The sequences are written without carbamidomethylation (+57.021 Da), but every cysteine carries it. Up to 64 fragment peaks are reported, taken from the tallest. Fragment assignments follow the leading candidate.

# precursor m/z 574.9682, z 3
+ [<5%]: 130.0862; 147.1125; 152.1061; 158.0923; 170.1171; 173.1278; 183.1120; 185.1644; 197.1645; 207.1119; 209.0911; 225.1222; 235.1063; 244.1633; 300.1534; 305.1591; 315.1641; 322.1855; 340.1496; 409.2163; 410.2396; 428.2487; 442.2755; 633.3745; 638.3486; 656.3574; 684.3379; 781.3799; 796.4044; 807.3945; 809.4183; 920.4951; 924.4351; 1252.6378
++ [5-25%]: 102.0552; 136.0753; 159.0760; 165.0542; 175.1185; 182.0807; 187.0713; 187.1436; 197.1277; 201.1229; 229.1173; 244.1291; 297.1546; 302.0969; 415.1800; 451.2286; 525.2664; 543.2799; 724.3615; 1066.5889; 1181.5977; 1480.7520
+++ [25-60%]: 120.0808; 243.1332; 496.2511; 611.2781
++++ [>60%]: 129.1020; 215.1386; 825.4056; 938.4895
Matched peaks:
* 175.1185 = y1 +R
* 322.1855 = y2 +F
* 409.2163 = y3 +S
* 496.2511 = y4 +S
* 611.2781 = y5 +D
* 724.3615 = y6 +L
* 825.4056 = y7 +T
* 938.4895 = y8 +I
* 1066.5889 = y9 +K
* 1181.5977 = y10 +D
* 1252.6378 = y11 +A
* 684.3379 = y12^2 +D
* 1480.7520 = y13 +I
* 243.1332 = b2 +LE
* 158.0923 = y1-17
* 305.1591 = y2-17
* 807.3945 = y7-18
* 920.4951 = y8-18
* 796.4044 = y14-18^2
* 225.1222 = b2-18
* 215.1386 = a2
* 159.0760 = internal DA-28
* 187.0713 = internal DA
* 201.1229 = internal ID-28
* 207.1119 = internal SF-28
* 229.1173 = internal ID
* 235.1063 = internal SF
* 244.1291 = internal DK
* 300.1534 = internal IDA
* 302.0969 = internal DAD
* 315.1641 = internal ADK
* 415.1800 = internal IDAD
* 428.2487 = internal ADKI
* 102.0552 = imm. E
* 120.0808 = imm. F
Likeliest peptide: LEIDADKITLDSSFR [confident, 98%]
Precursor mass error: -0.5 ppm | Cleavages seen: 13 of 14 | From protein: Acyl carrier protein (acpP, A0AA87TFZ2) | Position in protein: 16-30 | Measured neutral mass: 1721.883 Da

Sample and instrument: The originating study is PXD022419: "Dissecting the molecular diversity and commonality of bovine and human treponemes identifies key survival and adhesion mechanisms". Sample conditions: material: cell pellet. Proteolytic enzyme: trypsin. Acquired on Q Exactive.